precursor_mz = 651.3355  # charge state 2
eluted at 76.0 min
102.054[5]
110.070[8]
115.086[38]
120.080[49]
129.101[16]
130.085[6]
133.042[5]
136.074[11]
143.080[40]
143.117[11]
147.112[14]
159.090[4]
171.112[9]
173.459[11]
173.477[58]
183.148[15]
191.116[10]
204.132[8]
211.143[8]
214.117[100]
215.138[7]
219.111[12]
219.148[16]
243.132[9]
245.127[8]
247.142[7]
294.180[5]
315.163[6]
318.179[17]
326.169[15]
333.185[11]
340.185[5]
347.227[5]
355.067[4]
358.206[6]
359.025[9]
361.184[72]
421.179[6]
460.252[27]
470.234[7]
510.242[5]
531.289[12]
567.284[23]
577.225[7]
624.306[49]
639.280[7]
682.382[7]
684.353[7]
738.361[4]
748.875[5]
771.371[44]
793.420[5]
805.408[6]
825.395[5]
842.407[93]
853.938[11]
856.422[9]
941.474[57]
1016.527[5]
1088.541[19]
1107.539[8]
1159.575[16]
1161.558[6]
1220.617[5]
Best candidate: (+43.01)-VAFVAFGPHEGK
Certainty: very likely
Modifications: carbamylation on the N-terminus | Molecular formula: C61H88N16O16 | Calculated mass: 1300.6564 Da | Precursor error: +0.0 ppm | Protein: 60S ribosomal protein L14 (H4Q32_006264, A0ABQ8LQK5) | Taxon: Labeo rohita | Order not shown by the fragments: H9-E10
Ions assigned:
* 102.054 = imm. E
* 110.070 = imm. H
* 115.086 = a1
* 120.080 = imm. F
* 129.101 = y1-H2O
* 130.085 = y1-NH3
* 143.080 = b1
* 143.117 = int VA-CO
* 147.112 = y1
* 171.112 = int VA
* 191.116 = int AF-CO
* 204.132 = y2
* 214.117 = b2
* 219.111 = int AF
* 219.148 = int FV-CO
* 247.142 = int FV
* 315.163 = y3-H2O
* 318.179 = int AFV
* 333.185 = a3
* 361.184 = b3
* 421.179 = int GPHE
* 460.252 = b4
* 470.234 = y4
* 531.289 = b5
* 567.284 = y5
* 624.306 = y6
* 771.371 = y7
* 842.407 = y8
* 941.474 = y9
* 1088.541 = y10
* 1159.575 = y11

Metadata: Biological source: Labeo rohita. Sample details: material: intestine tissue; treatment: vehicle (PBS injection); time: 48 hours post infection. Protease used: trypsin. The spectra come from Orbitrap Fusion, and fragmentation was by HCD.